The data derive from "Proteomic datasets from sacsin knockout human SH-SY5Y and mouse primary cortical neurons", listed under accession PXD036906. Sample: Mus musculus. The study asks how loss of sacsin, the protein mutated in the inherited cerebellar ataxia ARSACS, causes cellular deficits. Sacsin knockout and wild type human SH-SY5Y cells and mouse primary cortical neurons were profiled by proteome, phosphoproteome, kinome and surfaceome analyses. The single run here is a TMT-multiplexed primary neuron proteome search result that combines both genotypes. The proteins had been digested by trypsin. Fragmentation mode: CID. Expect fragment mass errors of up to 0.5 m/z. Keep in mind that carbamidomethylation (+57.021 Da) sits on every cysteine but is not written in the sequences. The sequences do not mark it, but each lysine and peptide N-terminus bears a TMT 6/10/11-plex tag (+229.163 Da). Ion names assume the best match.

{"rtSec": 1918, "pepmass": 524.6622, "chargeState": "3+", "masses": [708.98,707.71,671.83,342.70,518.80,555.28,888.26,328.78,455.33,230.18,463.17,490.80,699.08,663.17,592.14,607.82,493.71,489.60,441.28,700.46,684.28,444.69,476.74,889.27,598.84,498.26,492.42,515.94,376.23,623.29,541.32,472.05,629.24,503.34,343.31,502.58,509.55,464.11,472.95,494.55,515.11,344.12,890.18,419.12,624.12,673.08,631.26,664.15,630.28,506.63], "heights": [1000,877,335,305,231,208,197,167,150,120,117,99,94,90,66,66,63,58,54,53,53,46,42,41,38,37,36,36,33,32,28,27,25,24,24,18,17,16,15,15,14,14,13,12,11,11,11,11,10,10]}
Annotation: b2²⁺ 342.70, y1 376.23, y6²⁺ 444.69, b4²⁺ 455.33, y2 463.17, y2+i 464.11, b5²⁺ 490.80, parent-H2O³⁺ 518.80, b6²⁺ 555.28, y3 592.14, b7²⁺ 598.84, y7²⁺ 623.29, y4 663.17, y4+i 664.15, b2 684.28, y6 888.26, y6+i 889.27
Plausible peptides:
- PKPQAESK	0.99
Chemical formula: C62[13C]12H125N14[15N]3O19; Precursor mass error: -0.2 ppm; Share of listed intensity explained: 34%; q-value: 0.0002; Protein match: Pleiotrophin (Ptn, P63089); Order not shown by the fragments: P3-Q4